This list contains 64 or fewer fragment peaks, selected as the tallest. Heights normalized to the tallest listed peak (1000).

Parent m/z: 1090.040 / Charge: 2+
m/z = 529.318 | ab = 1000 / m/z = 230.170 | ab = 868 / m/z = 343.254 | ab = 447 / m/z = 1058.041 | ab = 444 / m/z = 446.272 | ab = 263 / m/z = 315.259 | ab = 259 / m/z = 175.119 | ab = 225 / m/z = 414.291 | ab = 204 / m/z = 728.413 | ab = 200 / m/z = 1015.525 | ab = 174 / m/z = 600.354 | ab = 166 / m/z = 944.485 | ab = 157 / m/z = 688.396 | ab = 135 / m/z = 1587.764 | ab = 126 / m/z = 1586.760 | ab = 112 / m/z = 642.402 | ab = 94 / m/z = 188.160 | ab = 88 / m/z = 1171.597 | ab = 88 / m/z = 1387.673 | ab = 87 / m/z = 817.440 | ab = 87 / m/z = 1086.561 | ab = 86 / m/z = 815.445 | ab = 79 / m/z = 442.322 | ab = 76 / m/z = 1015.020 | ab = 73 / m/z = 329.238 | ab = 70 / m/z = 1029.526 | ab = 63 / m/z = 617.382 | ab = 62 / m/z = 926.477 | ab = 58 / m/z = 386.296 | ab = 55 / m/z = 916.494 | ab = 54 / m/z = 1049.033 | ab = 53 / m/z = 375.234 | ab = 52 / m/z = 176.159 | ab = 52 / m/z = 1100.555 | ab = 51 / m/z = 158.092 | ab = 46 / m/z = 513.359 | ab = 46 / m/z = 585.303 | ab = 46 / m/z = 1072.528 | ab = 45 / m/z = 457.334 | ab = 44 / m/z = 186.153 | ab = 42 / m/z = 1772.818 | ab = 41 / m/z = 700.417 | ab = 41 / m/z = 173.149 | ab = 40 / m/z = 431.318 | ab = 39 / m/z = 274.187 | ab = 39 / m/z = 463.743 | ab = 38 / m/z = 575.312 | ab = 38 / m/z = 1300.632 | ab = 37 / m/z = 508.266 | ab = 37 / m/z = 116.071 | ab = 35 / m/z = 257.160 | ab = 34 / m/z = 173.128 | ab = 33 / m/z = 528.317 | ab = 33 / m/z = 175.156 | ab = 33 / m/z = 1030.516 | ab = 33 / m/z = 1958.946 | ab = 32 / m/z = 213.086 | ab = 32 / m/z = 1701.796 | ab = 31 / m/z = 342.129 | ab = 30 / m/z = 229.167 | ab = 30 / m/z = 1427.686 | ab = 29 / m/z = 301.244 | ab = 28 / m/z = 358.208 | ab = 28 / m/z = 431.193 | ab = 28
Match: (tmt)-LADAQSEAAM(ox)EEIEATVR (99%)
Bonds covered: 16 of 17; Species: Mus musculus; Neutral mass: 2178.065 Da
Identified fragments: 158.092 y1-NH3, 175.119 y1, 230.170 cleaved tag, 257.160 y2-NH3, 274.187 y2, 315.259 a1, 343.254 b1, 358.208 y3-NH3, 375.234 y3, 386.296 a2, 414.291 b2, 446.272 y4, 529.318 b3, 575.312 y5, 600.354 b4, 688.396 y6, 700.417 a5, 728.413 b5, 815.445 b6, 817.440 y7, 916.494 a7, 926.477 b7-H2O, 944.485 b7, 1015.525 b8, 1029.526 y9-CH4SO, 1058.041 p-CH4SO²⁺, 1086.561 b9, 1100.555 y10-CH4SO, 1171.597 y11-CH4SO, 1300.632 y12-CH4SO, 1387.673 y13-CH4SO, 1427.686 b12-CH4SO, 1586.760 b13-H2O, 1587.764 b13-H2O M+1, 1701.796 y16-CH4SO, 1772.818 y17-CH4SO

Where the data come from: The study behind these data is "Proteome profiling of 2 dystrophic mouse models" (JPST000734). organism=Mus musculus. Experimental condition: strain: C57BL/6 background; material: tibialis anterior muscle; health: mixed: healthy and Duchenne muscular dystrophy models; time: 16 weeks of age; multiplexed genotypes: wild type, mdx, mdx52 (3 mice each); fraction: IEF fraction 09. Proteins were subjected to digestion with trypsin. Instrument = Q Exactive; fragmentation = HCD.